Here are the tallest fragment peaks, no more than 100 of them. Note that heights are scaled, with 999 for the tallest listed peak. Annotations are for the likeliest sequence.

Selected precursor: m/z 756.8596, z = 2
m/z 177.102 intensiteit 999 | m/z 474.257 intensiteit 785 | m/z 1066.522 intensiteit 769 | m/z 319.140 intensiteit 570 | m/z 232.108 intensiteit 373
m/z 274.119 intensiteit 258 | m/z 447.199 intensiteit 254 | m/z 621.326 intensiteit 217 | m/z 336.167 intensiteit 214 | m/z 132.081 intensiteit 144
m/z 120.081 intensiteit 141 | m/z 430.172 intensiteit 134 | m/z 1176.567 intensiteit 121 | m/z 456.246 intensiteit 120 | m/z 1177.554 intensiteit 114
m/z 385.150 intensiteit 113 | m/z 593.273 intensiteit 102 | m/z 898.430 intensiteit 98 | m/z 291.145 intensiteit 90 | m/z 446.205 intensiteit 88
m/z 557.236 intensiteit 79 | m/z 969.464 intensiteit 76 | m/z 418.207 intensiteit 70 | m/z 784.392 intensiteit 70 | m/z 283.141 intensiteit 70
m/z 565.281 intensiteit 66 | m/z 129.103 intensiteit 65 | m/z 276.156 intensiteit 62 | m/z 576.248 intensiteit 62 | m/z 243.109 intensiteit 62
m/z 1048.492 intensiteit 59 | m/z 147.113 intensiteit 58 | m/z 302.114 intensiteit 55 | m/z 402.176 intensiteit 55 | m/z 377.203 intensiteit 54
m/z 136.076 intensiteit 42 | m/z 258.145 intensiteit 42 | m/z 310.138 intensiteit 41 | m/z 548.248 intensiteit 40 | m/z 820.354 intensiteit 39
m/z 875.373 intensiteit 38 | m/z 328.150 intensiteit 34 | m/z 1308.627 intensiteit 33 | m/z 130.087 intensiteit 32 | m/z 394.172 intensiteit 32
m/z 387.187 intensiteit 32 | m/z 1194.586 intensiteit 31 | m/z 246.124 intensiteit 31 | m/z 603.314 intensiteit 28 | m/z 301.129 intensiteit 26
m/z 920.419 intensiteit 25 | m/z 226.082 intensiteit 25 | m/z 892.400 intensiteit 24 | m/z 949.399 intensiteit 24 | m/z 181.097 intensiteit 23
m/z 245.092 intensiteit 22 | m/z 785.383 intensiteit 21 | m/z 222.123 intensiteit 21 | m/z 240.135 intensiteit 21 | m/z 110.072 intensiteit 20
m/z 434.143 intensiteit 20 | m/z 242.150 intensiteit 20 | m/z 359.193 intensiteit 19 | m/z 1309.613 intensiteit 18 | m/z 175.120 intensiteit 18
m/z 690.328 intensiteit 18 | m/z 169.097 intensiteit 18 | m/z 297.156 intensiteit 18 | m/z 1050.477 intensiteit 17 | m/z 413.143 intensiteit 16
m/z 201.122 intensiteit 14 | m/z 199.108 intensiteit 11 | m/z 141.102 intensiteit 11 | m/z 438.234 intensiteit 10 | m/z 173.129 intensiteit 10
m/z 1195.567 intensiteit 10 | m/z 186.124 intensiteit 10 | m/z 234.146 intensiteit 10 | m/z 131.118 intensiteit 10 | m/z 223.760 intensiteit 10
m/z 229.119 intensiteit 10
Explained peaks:
y1 +K: 147.11
y2 +E: 276.16
y3 +T: 377.20
y4 +P: 474.26
y5 +F: 621.33
y6 +Y: 784.39
y7 +N: 898.43
y8 +A: 969.46
y9 +P: 1066.52
y10 +Q: 1194.59
y11 +N: 1308.63
b2 +[+57.0215]-FN: 319.14
b3 +Q: 447.20
b7: 892.40
y1-H2O: 129.10
y1-NH3: 130.09
y2-H2O: 258.15
y3-H2O: 359.19
y4-H2O: 456.25
y5-H2O: 603.31
y10-H2O: 1176.57
y10-NH3: 1177.55
b2-H2O: 301.13
b2-NH3: 302.11
b3-NH3: 430.17
b7-NH3: 875.37
a1: 177.10
a2: 291.15
int(PA-CO): 141.10
int(PA): 169.10
int(PT-H2O): 181.10
int(PT): 199.11
int(NQ): 243.11
int(PAN): 283.14
int(QPA): 297.16
int(PTE-H2O): 310.14
int(PTE): 328.15
int(PANY): 446.21
int(PANYF): 593.27
int(PANYFP): 690.33
Imm-F: 120.08
Imm-Y: 136.08
Leading candidate: [+57.0215]-FNQPANYFPTEK [about even, 50%]

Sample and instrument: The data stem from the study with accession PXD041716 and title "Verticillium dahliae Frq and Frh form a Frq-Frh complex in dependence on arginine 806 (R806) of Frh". The sample derives from Verticillium dahliae JR2. Sample conditions: strain: JR2; material: mycelium; medium: simulated xylem medium; time: 2 days; extract: GFP pull-down eluate. Protease: trypsin. Spectra from Q Exactive HF. Fragment peaks have been charge-reduced to 1+ wherever their charge could be determined.